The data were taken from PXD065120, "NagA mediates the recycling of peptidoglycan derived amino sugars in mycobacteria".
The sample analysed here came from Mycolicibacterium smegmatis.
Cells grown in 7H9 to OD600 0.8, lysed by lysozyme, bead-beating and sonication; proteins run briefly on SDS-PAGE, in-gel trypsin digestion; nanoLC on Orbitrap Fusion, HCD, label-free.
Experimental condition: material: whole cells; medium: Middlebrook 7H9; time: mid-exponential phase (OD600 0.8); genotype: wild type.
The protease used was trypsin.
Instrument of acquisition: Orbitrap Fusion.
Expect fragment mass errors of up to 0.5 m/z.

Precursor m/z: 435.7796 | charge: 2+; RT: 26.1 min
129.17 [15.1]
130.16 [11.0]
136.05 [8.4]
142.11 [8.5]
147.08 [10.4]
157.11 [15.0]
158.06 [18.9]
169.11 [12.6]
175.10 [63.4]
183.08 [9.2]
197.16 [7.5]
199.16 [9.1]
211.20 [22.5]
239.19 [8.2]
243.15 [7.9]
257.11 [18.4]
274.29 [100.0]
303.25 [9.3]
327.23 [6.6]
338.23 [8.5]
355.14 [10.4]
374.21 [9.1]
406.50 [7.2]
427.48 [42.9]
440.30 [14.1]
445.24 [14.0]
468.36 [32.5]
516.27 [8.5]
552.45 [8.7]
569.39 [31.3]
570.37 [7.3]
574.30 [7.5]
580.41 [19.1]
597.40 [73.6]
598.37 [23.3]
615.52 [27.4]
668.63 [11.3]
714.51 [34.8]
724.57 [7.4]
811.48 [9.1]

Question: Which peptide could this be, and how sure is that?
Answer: RVVIEVR (confident, 99%)

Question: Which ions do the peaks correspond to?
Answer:
  129.17 a1+
  157.11 y1-H2O+
  158.06 y1-NH3+
  175.10 y1+
  239.19 b2-NH3+
  257.11 y2-NH3+
  274.29 y2+
  327.23 a3+
  338.23 b3-NH3+
  355.14 b3+
  468.36 b4+
  516.27 y4+
  580.41 b5-NH3+
  597.40 b5+
  598.37 b5+ isotope
  615.52 y5+
  714.51 y6+

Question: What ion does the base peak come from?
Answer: Ion: y2+. m/z: 274.29. Corresponds to the last 2 residues (VR), charge 1+.

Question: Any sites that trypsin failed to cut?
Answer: The peptide has 1, after R1.

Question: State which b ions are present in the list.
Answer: b3, b4 and b5.